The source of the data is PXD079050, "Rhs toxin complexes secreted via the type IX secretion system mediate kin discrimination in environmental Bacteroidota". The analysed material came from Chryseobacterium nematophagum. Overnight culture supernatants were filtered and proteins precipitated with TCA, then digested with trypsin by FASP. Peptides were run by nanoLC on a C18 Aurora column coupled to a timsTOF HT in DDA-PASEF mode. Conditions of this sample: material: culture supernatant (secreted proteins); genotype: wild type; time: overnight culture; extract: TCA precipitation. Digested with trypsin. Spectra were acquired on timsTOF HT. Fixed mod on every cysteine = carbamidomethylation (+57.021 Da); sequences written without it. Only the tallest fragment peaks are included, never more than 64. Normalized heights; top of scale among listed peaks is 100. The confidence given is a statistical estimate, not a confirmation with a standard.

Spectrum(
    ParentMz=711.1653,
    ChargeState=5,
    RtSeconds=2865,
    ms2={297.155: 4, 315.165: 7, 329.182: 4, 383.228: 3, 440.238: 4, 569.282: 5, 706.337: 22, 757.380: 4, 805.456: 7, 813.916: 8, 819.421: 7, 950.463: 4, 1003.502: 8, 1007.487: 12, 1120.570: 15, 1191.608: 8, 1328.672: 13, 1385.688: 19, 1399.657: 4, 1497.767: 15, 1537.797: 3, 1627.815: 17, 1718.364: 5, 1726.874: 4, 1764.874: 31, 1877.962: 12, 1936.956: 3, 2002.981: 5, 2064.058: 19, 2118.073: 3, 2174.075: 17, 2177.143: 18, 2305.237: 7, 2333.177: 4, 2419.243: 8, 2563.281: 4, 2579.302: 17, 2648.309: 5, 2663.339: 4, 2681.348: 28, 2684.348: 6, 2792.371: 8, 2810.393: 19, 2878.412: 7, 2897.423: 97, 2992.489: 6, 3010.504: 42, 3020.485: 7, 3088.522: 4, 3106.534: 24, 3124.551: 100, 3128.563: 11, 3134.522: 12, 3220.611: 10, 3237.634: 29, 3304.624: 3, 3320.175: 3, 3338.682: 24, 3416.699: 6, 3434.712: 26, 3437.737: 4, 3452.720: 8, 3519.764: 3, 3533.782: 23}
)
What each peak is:
* 297.155 = b3-H2O
* 315.165 = b3
* 329.182 = internal NTI
* 440.238 = y3
* 569.282 = y4
* 706.337 = y5
* 819.421 = y6
* 950.463 = y7
* 1007.487 = y8
* 1120.570 = y9
* 1191.608 = y10
* 1328.672 = y11
* 1385.688 = y12
* 1627.815 = y14
* 1718.364 = y30-NH3²⁺
* 1726.874 = y30²⁺
* 1764.874 = y15
* 1877.962 = y16
* 2064.058 = y18
* 2177.143 = y19
* 2305.237 = y20
* 2563.281 = y22-NH3
* 2663.339 = y23-H2O
* 2681.348 = y23
* 2792.371 = y24-H2O
* 2810.393 = y24
* 2897.423 = y25
* 2992.489 = y26-H2O
* 3010.504 = y26
* 3106.534 = y27-H2O
* 3124.551 = y27
* 3220.611 = y28-NH3
* 3237.634 = y28
* 3338.682 = y29
* 3434.712 = y30-H2O
* 3452.720 = y30
Peptide: VNTINLSETCDKISVIHEIGHALGMIHEHQR
Posterior probability: 99%
Formula: C151H247N47O48S2 | Calculated mass: 3550.7773 Da | Intensity explained: 76% | Backbone bonds with an ion: 24 of 30 | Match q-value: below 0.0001 | Neutral mass: 3550.790 Da | Order not fixed by the main ion series: T9-D11, S14-V15, E18-I19, H29-R31